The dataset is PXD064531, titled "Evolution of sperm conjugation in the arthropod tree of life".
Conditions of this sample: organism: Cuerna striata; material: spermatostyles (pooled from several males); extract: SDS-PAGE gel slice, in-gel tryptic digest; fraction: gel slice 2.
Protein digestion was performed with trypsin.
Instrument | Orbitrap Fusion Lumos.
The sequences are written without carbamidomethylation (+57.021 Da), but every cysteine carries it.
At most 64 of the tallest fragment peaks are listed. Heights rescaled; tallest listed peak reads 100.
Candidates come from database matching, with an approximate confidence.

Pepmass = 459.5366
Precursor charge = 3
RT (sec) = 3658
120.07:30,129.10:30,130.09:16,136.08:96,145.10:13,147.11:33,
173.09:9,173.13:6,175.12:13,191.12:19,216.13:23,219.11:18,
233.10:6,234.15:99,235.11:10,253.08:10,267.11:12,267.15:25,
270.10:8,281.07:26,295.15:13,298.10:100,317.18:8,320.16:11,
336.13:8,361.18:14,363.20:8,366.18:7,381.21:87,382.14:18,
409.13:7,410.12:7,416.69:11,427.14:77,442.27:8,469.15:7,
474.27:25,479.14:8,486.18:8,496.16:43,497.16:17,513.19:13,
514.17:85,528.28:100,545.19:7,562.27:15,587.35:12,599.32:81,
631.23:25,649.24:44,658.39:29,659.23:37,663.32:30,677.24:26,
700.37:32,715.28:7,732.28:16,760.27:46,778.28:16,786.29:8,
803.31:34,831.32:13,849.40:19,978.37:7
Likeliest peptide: CHESYTAFFSK
Probability correct: 99%
Chemical formula: C62H85N15O19S
Error: +0.9 ppm
Intensity explained: 74%
Backbone bonds with an ion: 9 of 10
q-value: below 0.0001
Protein: Uncharacterized protein (g.13460, A0A1B6G8T2)
Residues: 123-133
Precursor neutral mass: 1375.588 Da
Annotation:
ion	m/z
y1	147.11
y2	234.15
y3	381.21
y4	528.28
y5	599.32
y6	700.37
b2	298.10
b3	427.14
b4	514.17
b5	677.24
b6	778.28
y1-18	129.10
y1-17	130.09
y2-18	216.13
y3-18	363.20
b3-18	409.13
b4-18	496.16
b5-18	659.23
b6-18	760.27
b7-18	831.32
b8-18	978.37
a2	270.10
a4	486.18
a5	649.24
internal TA-28	145.10
internal TA	173.09
internal AF-28	191.12
internal AF	219.11
internal FS	235.11
internal HE	267.11
internal FF-28	267.15
internal FF	295.15
internal TAF	320.16
internal AFF	366.18
imm. Y	136.08